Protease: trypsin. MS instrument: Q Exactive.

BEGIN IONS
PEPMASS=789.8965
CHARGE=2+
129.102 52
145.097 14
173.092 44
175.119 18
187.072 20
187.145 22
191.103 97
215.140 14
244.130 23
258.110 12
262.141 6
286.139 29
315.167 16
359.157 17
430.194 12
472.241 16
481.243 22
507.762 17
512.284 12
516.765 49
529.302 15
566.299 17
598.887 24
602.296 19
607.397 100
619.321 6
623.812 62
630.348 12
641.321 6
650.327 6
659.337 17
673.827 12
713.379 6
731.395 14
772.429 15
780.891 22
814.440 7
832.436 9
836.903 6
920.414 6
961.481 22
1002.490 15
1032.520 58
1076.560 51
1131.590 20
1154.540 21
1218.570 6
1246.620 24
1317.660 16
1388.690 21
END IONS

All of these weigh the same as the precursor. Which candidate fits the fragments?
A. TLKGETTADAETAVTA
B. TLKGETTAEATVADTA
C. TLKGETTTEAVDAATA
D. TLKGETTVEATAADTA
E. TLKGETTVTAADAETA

C - TLKGETTTEAVDAATA. The matched b and y ions number 7 for A, 6 for B, 18 for C, 8 for D and 6 for E.

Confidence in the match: very strong
Fragment assignments: y2-H2O+ = 173.092; int GE = 187.072; a2+ = 187.145; y2+ = 191.103; b2+ = 215.140; y3-H2O+ = 244.130; int DAA = 258.110; y3+ = 262.141; int AVD = 286.139; y4-H2O+ = 315.167; int DAAT = 359.157; y5-H2O+ = 430.194; b9-H2O++ = 472.241; b9++ = 481.243; b10-H2O++ = 507.762; b10++ = 516.765; b5+ = 529.302; b11++ = 566.299; b12++ = 623.812; b6+ = 630.348; b13-H2O++ = 650.327; b13++ = 659.337; y14-H2O++ = 673.827; b7-H2O+ = 713.379; b7+ = 731.395; prec-H2O++ = 780.891; b8-H2O+ = 814.440; b8+ = 832.436; b9+ = 961.481; b10+ = 1032.520; b11+ = 1131.590; y13-H2O+ = 1218.570; b12+ = 1246.620; b13+ = 1317.660; b14+ = 1388.690